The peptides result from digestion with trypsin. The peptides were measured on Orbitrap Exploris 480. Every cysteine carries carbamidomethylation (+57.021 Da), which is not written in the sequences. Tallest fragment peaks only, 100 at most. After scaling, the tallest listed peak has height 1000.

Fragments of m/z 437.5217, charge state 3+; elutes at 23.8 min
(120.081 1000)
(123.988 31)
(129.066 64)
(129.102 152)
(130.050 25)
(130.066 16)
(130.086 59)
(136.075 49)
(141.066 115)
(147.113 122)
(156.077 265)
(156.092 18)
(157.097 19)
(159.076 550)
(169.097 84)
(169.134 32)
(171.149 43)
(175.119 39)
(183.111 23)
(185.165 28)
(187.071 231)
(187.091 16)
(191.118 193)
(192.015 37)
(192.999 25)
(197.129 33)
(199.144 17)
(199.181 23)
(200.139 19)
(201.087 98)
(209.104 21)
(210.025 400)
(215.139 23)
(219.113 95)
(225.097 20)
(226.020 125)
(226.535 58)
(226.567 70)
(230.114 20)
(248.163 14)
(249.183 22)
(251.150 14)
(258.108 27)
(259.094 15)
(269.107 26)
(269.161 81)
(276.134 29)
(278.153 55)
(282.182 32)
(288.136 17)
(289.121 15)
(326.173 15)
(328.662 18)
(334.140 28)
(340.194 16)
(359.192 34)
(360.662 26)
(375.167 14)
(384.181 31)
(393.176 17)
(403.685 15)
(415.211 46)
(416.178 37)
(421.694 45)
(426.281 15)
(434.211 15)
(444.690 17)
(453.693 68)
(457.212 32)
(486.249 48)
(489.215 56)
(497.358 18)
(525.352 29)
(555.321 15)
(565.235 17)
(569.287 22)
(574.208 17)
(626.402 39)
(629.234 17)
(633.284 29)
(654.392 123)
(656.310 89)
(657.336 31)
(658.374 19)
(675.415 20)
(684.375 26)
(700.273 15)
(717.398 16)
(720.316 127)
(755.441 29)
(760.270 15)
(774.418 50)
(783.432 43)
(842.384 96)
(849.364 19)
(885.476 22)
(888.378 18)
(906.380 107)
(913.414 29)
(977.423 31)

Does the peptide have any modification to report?
Yes. Reportable: oxidation on M8.

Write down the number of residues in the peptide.
Length: 12 residues.

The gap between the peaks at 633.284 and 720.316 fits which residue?
The spacing comes out at 87.032. That corresponds to serine (S), residue mass 87.032.

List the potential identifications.
DAFAGESM(ox)AHMK
Confidence in the match: almost certain, 99%

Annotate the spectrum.
120.081 F immonium, 129.066 AG internal, 129.102 y1-H2O, 130.086 y1-NH3, 147.113 y1, 159.076 a2, 187.071 b2, 191.118 AF-CO internal, 209.104 AH internal, 219.113 AF internal, 258.108 AGE internal, 269.107 HM internal, 276.134 FAG internal, 278.153 y2, 328.662 y6-CH4SO++, 334.140 b3, 360.662 y6++, 415.211 y3, 416.178 y7-H2O++, 421.694 y8-CH4SO++, 444.690 y8-H2O++, 453.693 y8++, 457.212 y9-CH4SO++, 486.249 y4, 489.215 y9++, 569.287 y5-CH4SO, 633.284 y5, 720.316 y6, 842.384 y8-CH4SO, 849.364 y7, 888.378 y8-H2O, 906.380 y8, 913.414 y9-CH4SO, 977.423 y9

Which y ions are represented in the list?
y1, y2, y3, y4, y5, y6, y7, y8 and y9.

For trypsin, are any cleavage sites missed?
None were missed.

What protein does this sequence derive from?
Rubrerythrin (CBS1_00155, A0ABX5QPG5), residues 11 to 22.